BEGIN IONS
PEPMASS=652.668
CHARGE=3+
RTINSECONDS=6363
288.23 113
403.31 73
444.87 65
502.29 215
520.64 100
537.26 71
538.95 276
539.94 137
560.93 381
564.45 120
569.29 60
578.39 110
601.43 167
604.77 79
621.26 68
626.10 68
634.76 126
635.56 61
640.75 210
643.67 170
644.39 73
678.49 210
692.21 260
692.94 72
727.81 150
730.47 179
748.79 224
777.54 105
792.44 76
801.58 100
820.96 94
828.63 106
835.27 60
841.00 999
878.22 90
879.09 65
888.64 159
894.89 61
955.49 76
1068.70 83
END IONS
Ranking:
- [+26.0157]-AADELEKDGISAEVVDLR, probability 55%
Identified fragments: [(288.23, "y2"), (403.31, "y3"), (444.87, "y8²⁺"), (502.29, "y4"), (569.29, "b11-H2O²⁺"), (578.39, "b11²⁺ or y11-H2O²⁺"), (601.43, "y5"), (604.77, "b12-H2O²⁺"), (678.49, "b13²⁺"), (727.81, "b14²⁺"), (730.47, "y6"), (777.54, "b15²⁺"), (801.58, "y7"), (835.27, "b16²⁺"), (888.64, "y8"), (894.89, "y16²⁺"), (955.49, "b9"), (1068.70, "b10")]

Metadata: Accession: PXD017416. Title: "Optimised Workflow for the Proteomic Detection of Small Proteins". The specimen is from Bacillus subtilis subsp. subtilis str. 168. Sample conditions: strain: 168 trp+; material: cells; extract: trypsin digest; method: LTQ Orbitrap Elite, CID. The proteins underwent trypsin digestion. How were the ions fragmented? By CID. Fragments were measured at unit resolution, so match them within 0.5 m/z.